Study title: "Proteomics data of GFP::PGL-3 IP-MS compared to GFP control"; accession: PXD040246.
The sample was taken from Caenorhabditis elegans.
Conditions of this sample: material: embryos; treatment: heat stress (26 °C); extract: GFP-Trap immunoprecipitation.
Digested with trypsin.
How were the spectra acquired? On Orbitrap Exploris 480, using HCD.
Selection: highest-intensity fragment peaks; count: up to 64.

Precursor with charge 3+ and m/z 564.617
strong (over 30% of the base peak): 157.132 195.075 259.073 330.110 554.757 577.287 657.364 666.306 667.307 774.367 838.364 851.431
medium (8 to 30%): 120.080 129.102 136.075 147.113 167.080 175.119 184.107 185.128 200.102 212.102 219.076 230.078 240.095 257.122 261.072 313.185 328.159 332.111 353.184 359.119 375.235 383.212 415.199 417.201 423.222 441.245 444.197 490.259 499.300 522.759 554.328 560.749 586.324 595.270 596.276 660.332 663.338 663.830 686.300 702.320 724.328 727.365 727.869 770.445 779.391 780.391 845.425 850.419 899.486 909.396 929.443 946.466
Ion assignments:
- y1, 175.119
- y3, 375.235
- y4, 490.259
- y5, 577.287
- y6, 724.328
- y7, 838.364
- y8, 909.396
- b2, 185.128
- b3, 313.185
- b4, 441.245
- b5, 554.328
- y6-CH4SO, 660.332
- y7-CH4SO, 774.367
- y10-H2O²⁺, 560.749
- a2, 157.132
- internal AQQ, 328.159
Peptide call: LAQQLQTANM[Oxidation]SDSIR
Assignment confidence: very high, 99%
Mods: oxidation on M10; Calculated mass: 1690.8308 Da; Matched intensity: 27%; Bond coverage: 11 of 14; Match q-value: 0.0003; Taxon: Caenorhabditis elegans; Precursor neutral mass: 1690.829 Da